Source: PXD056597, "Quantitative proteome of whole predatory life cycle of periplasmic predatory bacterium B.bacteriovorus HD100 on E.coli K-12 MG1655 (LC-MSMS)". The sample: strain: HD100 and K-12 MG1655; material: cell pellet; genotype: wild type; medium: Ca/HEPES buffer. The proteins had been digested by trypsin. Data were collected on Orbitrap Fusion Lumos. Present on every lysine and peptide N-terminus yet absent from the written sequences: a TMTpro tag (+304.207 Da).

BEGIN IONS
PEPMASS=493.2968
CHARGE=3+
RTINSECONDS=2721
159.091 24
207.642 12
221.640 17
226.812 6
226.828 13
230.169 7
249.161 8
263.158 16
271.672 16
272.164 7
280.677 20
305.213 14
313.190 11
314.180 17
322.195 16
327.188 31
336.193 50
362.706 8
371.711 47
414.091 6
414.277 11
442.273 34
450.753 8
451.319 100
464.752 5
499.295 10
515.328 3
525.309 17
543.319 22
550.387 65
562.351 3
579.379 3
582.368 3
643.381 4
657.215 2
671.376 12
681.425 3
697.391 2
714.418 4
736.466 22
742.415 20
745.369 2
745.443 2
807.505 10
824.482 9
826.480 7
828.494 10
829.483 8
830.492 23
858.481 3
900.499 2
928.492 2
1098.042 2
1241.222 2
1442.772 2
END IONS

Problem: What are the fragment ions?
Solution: Imm-W 159.09 | b1++ 221.64 | b2-H2O++ 263.16 | b2++ 272.16 | cleaved tag 305.21 | b3-H2O++ 327.19 | b3++ 336.19 | b4-H2O++ 362.71 | b4++ 371.71 | a1 414.28 | b1 442.27 | y1 451.32 | b5++ 464.75 | a2 515.33 | b2-H2O 525.31 | b2 543.32 | y2 550.39 | a3 643.38 | b3 671.38 | a4 714.42 | y3 736.47 | b4 742.42 | y4 807.51 | a5 900.50 | b5 928.49

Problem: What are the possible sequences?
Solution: HTQAWVK - 99%